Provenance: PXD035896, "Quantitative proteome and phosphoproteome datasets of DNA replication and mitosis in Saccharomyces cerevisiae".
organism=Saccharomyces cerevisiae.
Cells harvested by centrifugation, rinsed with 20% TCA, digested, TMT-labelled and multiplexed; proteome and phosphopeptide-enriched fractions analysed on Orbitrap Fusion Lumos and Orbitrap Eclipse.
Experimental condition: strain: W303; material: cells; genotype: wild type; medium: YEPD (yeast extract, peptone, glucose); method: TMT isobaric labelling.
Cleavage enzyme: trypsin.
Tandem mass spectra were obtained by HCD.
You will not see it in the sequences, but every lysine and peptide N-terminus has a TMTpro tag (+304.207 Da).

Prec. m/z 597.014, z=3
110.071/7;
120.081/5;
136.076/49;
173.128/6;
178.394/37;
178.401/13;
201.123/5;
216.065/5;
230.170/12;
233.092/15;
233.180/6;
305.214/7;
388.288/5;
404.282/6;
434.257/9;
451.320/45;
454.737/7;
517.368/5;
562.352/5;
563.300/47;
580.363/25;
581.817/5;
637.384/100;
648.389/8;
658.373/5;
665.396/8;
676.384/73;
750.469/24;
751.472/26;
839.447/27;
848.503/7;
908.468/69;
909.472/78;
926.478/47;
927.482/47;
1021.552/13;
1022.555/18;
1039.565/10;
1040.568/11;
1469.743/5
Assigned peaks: y1+ at 451.320, y2+ at 580.363, y3+ at 637.384, y4+ at 750.469, b1+ at 434.257, b2+ at 563.300, b3+ at 676.384, b4+ at 839.447, b5+ at 926.478, b6+ at 1039.565, y2-H2O+ at 562.352, b3-H2O+ at 658.373, b5-H2O+ at 908.468, b6-H2O+ at 1021.552, a3+ at 648.389, internal SI-CO at 173.128, internal SI at 201.123, immonium Y at 136.076, whole tag at 305.214, b5-H2O+ isotope at 909.472, b5+ isotope at 927.482, b6+ isotope at 1040.568
Candidates:
1. EELYSIIGEK (confidence 99%)
Mods: only the fixed ones | Source protein: ADP-ribosylation factor 3 (ARF3, P40994) | Position in protein: 105-114